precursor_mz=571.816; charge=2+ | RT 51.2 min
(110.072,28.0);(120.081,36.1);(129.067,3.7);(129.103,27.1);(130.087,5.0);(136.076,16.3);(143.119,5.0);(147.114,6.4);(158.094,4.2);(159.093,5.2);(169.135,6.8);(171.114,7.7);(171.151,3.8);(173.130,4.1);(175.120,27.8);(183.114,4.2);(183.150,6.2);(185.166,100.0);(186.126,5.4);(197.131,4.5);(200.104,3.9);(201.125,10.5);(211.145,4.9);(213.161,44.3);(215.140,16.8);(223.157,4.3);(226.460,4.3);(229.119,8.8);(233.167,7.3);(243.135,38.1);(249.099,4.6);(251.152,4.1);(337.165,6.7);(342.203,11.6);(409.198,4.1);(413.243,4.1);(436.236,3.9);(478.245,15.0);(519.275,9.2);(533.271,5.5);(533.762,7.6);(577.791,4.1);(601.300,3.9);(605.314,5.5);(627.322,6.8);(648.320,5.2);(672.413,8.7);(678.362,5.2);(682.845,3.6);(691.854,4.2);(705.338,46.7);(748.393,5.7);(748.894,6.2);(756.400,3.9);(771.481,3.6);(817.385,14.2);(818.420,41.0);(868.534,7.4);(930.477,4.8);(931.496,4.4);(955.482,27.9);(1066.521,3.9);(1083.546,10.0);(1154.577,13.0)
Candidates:
#1 IVIPDGMELR [90%]
Modified residues: none | Formula: C50H87N13O15S | Calculated monoisotopic mass: 1141.6165 Da
Peak assignments:
175.120: y1
605.314: y5
817.385: y7
409.198: y7++
930.477: y8
213.161: b2
158.094: y1-NH3
185.166: a2

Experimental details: Enzymatic digestion was performed using trypsin. Fragmentation type: HCD.